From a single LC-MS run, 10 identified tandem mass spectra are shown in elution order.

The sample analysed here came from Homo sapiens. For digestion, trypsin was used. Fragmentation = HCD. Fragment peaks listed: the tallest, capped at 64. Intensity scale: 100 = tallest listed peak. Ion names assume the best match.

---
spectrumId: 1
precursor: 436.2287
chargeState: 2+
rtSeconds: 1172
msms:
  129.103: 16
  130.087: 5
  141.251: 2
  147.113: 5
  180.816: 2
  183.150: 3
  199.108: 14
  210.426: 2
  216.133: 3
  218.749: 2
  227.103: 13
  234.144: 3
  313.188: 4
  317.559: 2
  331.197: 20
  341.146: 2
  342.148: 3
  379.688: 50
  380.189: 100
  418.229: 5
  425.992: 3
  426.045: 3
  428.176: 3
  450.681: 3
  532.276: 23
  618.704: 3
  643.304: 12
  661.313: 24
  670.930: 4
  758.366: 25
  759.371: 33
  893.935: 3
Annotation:
147.113,y1
234.144,y2
331.197,y3
418.229,y4
532.276,y5
661.313,y6
758.366,y7
379.688,y7++
129.103,y1-H2O
130.087,y1-NH3
216.133,y2-H2O
313.188,y3-H2O
643.304,y6-H2O
183.150,a2
199.108,internal PE-CO
227.103,internal PE
341.146,internal PEN
428.176,internal PENS
Leading candidate: LPENSPSK
Match confidence: near certain
Other contenders: -
Precursor error: -2.1 ppm
Order taken from the database: none

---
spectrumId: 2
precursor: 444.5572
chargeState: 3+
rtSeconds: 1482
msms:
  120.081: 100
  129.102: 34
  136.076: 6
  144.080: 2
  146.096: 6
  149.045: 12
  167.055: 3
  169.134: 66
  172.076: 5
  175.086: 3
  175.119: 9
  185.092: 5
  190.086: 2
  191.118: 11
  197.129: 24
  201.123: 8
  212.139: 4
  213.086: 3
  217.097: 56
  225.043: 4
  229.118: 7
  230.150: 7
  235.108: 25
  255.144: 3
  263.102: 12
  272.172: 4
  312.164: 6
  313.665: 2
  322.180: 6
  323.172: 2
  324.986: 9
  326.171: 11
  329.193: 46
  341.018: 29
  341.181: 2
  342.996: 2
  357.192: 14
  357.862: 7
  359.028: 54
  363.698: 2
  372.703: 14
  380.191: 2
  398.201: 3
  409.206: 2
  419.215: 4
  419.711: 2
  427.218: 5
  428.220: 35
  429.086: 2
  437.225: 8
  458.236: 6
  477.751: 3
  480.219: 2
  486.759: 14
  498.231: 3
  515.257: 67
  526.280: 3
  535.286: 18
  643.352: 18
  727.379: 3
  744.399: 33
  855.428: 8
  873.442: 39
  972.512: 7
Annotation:
175.119,y1
272.172,y2
329.193,y3
458.236,y4
515.257,y5
643.352,y6
322.180,y6++
744.399,y7
372.703,y7++
873.442,y8
437.225,y8++
972.512,y9
486.759,y9++
535.286,y10++
357.192,y10+++
263.102,b2
409.206,b7++
255.144,y2-NH3
312.164,y3-NH3
498.231,y5-NH3
313.665,y6-NH3++
727.379,y7-NH3
363.698,y7-H2O++
855.428,y8-H2O
428.220,y8-H2O++
477.751,y9-H2O++
526.280,y10-H2O++
235.108,a2
169.134,internal PV-CO
185.092,internal DP-CO
197.129,internal PV
201.123,internal VE-CO
212.139,internal TK-H2O
213.086,internal DP
229.118,internal VE
230.150,internal TK
326.171,internal PVE
427.218,internal PVET
120.081,immonium F
Leading candidate: FDPVETKGEGPR
Match confidence: near certain
Other contenders: -
Precursor error: -1.5 ppm
Order taken from the database: F1-D2

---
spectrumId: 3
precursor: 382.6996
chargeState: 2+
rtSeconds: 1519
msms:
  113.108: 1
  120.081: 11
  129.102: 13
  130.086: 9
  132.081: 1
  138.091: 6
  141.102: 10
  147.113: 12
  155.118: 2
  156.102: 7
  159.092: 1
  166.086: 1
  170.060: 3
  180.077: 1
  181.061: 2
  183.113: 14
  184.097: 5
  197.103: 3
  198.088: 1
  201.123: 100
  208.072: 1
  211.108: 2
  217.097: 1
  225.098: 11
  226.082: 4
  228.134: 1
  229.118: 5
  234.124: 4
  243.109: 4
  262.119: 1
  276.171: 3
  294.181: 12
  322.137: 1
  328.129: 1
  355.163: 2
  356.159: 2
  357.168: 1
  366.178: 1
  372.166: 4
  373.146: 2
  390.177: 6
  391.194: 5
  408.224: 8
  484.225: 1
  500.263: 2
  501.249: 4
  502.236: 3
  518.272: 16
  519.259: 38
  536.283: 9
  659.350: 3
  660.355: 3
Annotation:
147.113,y1
294.181,y2
408.224,y3
536.283,y4
229.118,b2
129.102,y1-H2O
130.086,y1-NH3
276.171,y2-H2O
391.194,y3-NH3
518.272,y4-H2O
519.259,y4-NH3
211.108,b2-H2O
201.123,a2
234.124,internal NF-CO
243.109,internal QN
262.119,internal NF
390.177,internal QNF
120.081,immonium F
Leading candidate: DLQNFK
Match confidence: very likely
Other contenders: -
Precursor error: -2.4 ppm
Order taken from the database: D1-L2

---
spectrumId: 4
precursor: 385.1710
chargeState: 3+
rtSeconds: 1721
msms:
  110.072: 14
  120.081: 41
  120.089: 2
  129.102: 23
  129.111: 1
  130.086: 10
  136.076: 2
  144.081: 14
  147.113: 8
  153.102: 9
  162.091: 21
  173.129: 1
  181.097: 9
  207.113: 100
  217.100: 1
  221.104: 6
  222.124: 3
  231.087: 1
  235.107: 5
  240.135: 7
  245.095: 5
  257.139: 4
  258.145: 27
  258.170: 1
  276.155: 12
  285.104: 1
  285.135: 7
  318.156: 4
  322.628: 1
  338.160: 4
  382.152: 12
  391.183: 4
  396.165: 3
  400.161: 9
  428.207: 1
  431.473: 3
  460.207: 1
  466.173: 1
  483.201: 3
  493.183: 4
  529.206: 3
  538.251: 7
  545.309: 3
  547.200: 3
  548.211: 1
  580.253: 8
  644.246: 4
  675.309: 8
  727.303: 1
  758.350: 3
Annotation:
147.113,y1
276.155,y2
391.183,y3
538.251,y4
675.309,y5
338.160,y5++
460.207,y7++
235.107,b2
129.102,y1-H2O
130.086,y1-NH3
258.145,y2-H2O
758.350,y6-CH4SO
428.207,y7-CH4SO++
217.100,b2-H2O
207.113,a2
245.095,internal PM(ox)
257.139,internal HF-CO
285.135,internal HF
382.152,internal PM(ox)H
400.161,internal HFD
529.206,internal HFDE
547.200,internal M(ox)HFD
644.246,internal PM(ox)HFD
110.072,immonium H
120.081,immonium F
Leading candidate: SFPM(ox)HFDEK
Match confidence: near certain
Other contenders: -
Precursor error: +0.2 ppm
Order taken from the database: S1-F2, P3-M4

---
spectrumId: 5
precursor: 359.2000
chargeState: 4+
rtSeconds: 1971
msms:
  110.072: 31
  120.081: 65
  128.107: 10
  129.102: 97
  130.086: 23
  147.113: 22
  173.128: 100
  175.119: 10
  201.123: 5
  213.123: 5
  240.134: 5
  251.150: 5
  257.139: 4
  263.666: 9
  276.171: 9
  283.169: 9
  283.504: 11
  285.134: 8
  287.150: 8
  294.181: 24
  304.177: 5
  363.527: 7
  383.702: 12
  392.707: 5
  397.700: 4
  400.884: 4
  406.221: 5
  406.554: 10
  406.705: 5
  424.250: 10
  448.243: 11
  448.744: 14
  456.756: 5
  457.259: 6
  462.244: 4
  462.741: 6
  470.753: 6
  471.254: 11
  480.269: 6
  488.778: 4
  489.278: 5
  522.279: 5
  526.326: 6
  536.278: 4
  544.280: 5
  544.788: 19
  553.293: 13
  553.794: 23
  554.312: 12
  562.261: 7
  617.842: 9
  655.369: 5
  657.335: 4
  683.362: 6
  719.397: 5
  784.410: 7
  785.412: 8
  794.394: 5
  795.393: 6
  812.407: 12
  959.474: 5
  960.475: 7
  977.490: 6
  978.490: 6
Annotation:
147.113,y1
294.181,y2
424.250,y6++
283.169,y6+++
553.293,y8++
201.123,b2
129.102,y1-H2O
130.086,y1-NH3
276.171,y2-H2O
173.128,a2
251.150,internal LH
257.139,internal HF-CO
285.134,internal HF
304.177,internal FR
562.261,internal EEFR
110.072,immonium H
120.081,immonium F
Leading candidate: SLKEEFRLHFK
Match confidence: very likely
Other contenders: -
Precursor error: -8.2 ppm
Order taken from the database: S1-L2, F6-H9

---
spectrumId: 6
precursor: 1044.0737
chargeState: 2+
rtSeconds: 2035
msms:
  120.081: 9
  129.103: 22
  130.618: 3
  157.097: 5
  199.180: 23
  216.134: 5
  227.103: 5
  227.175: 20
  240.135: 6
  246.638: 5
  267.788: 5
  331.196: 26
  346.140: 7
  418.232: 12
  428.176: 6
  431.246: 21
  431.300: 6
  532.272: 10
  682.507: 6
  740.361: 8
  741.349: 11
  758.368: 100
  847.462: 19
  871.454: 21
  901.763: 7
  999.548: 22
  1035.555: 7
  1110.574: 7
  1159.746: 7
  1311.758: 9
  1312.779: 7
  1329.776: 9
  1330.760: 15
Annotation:
331.196,y3
418.232,y4
532.272,y5
758.368,y7
871.454,y8
999.548,y9
227.175,b2
847.462,b7
1329.776,b11
129.103,y1-H2O
216.134,y2-H2O
740.361,y7-H2O
741.349,y7-NH3
1110.574,y10-NH3
1311.758,b11-H2O
199.180,a2
1035.555,precursor-NH3++
227.103,internal PE
428.176,internal PENS
120.081,immonium F
Leading candidate: ILFSEKEIQKLPENSPSK
Match confidence: very likely
Other contenders: -
Precursor error: +0.9 ppm
Order taken from the database: F3-E7, I8-Q9, P12-E13, P16-K18

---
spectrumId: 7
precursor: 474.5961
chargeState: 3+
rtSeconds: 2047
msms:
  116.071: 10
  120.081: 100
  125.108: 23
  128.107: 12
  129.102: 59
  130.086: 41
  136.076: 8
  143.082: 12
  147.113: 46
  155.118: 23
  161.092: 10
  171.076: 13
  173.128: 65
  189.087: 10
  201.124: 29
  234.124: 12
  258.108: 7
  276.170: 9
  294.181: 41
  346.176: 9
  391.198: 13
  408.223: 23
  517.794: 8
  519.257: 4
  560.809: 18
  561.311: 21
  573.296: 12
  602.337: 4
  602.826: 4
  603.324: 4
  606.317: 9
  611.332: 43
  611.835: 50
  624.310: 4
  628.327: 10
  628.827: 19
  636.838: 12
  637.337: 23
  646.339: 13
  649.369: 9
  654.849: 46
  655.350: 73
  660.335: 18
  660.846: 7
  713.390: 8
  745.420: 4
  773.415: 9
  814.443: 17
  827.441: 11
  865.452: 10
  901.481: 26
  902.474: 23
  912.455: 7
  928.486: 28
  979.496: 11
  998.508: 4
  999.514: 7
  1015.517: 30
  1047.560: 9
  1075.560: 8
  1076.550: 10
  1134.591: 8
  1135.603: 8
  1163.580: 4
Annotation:
147.113,y1
294.181,y2
408.223,y3
649.369,y5
560.809,y9++
611.332,y10++
654.849,y11++
201.124,b2
773.415,b7
129.102,y1-H2O
130.086,y1-NH3
276.170,y2-H2O
391.198,y3-NH3
519.257,y4-NH3
602.826,y10-NH3++
646.339,y11-NH3++
173.128,a2
745.420,a7
161.092,internal ST-CO
171.076,internal ST-H2O
189.087,internal ST
120.081,immonium F
561.311,y9++ M+1
603.324,y10-NH3++ M+1
611.835,y10++ M+1
655.350,y11++ M+1
Leading candidate: LSTSIRDLQNFK
Match confidence: near certain
Other contenders: -
Precursor error: -0.7 ppm
Order taken from the database: S4-D7, L8-Q9

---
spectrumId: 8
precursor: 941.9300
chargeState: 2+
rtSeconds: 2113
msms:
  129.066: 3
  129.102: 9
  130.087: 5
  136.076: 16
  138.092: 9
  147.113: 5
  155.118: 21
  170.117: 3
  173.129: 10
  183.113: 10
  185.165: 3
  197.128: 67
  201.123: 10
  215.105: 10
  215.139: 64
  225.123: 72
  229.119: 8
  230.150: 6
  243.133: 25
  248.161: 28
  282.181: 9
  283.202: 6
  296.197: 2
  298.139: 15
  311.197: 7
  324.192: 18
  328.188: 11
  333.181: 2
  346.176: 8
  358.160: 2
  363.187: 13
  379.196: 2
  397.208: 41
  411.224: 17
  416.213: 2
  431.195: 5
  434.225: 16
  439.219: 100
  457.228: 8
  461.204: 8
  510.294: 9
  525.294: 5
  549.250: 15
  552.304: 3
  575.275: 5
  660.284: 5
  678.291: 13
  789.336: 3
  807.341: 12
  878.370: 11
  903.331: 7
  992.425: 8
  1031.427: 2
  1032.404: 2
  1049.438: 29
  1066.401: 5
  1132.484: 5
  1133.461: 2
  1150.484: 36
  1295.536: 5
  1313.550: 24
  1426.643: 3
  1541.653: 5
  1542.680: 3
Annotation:
147.113,y1
248.161,y2
363.187,y3
434.225,y4
549.250,y5
678.291,y6
807.341,y7
878.370,y8
992.425,y9
1049.438,y10
1150.484,y11
1313.550,y12
1426.643,y13
1541.653,y14
243.133,b2
457.228,b4
129.102,y1-H2O
130.087,y1-NH3
230.150,y2-H2O
416.213,y4-H2O
660.284,y6-H2O
1031.427,y10-H2O
1032.404,y10-NH3
1132.484,y11-H2O
1133.461,y11-NH3
1295.536,y12-H2O
225.123,b2-H2O
324.192,b3-H2O
439.219,b4-H2O
552.304,b5-H2O
215.139,a2
201.123,internal DL-CO
215.105,internal VD
229.119,internal DL
328.188,internal IVD
136.076,immonium Y
Leading candidate: (ac)-SIVDLYTGNAEEDADTK
Match confidence: near certain
Other contenders: -
Precursor error: -1.3 ppm
Order taken from the database: S1-I2

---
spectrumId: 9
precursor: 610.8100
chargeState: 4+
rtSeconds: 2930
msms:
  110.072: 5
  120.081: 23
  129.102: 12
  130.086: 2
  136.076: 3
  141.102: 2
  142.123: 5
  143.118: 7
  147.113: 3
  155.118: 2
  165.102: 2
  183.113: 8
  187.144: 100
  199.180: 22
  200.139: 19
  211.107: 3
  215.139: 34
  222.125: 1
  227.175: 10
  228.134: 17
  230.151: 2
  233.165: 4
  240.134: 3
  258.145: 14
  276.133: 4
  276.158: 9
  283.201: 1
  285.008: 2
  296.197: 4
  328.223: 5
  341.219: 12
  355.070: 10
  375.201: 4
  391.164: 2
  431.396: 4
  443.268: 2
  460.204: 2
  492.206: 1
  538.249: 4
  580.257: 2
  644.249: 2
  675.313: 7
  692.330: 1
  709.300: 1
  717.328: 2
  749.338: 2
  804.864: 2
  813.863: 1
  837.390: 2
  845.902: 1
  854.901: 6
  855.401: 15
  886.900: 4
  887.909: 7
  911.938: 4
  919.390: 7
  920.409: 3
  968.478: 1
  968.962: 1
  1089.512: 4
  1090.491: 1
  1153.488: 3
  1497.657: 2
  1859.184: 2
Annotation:
147.113,y1
276.158,y2
538.249,y4
675.313,y5
919.390,y7
460.204,y7++
1153.488,y9
1497.657,y12
749.338,y12++
886.900,y14++
215.139,b2
328.223,b3
129.102,y1-H2O
130.086,y1-NH3
258.145,y2-H2O
855.401,y7-CH4SO
804.864,y13-NH3++
854.901,y14-CH4SO++
187.144,a2
199.180,internal LL-CO
200.139,internal LN-CO
227.175,internal LL
228.134,internal LN
230.151,internal TK
276.133,internal FQ
341.219,internal LLN
375.201,internal NIF
391.164,internal FQD
492.206,internal FQDT
644.249,internal PM(ox)HFD
110.072,immonium H
120.081,immonium F
Leading candidate: TLLLNIFQDTKSFPM(ox)HFDEK
Match confidence: near certain
Other contenders: -
Precursor error: -1.4 ppm
Order taken from the database: T1-L2, L4-I6, F7-Q8, D9-K11, S12-F13, P14-M15, F17-D18

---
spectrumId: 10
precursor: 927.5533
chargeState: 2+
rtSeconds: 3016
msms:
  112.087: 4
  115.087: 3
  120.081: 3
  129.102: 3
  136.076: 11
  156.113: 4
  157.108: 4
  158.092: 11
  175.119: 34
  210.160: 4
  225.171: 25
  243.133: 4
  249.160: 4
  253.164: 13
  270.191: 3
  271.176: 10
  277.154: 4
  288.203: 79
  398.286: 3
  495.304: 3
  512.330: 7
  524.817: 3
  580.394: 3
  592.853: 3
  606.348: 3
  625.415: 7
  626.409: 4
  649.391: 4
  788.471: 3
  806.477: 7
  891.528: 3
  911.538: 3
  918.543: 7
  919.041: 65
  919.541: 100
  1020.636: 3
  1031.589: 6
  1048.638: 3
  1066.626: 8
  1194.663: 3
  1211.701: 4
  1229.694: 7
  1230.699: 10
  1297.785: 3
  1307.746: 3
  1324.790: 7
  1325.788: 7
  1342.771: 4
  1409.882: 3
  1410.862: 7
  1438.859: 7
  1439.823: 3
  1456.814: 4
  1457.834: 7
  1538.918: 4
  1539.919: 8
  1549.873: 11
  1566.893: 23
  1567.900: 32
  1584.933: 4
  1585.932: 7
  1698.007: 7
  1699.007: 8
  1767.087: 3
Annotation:
175.119,y1
288.203,y2
806.477,y6
1066.626,y8
1229.694,y9
1342.771,y10
1456.814,y11
1584.933,y12
1698.007,y13
270.191,b2
398.286,b3
512.330,b4
625.415,b5
788.471,b6
1048.638,b8
524.817,b8++
1211.701,b9
606.348,b9++
1324.790,b10
1566.893,b12
157.108,y1-H2O
158.092,y1-NH3
271.176,y2-NH3
1567.900,y12-NH3
253.164,b2-NH3
495.304,b4-NH3
1031.589,b8-NH3
1194.663,b9-NH3
1307.746,b10-NH3
1549.873,b12-NH3
1020.636,a8
1538.918,a12
918.543,precursor-H2O++
919.041,precursor-NH3++
243.133,internal IE
249.160,internal LY-CO
277.154,internal LY
112.087,immonium R-NH3
120.081,immonium F
136.076,immonium Y
919.541,precursor-NH3++ M+1
1230.699,y9 M+1
1325.788,b10 M+1
1539.919,a12 M+1
1585.932,y12 M+1
1699.007,y13 M+1
Leading candidate: RLKNLYFLYLIELR
Match confidence: near certain
Other contenders: -
Precursor error: -0.4 ppm
Order taken from the database: F7-L8, I11-E12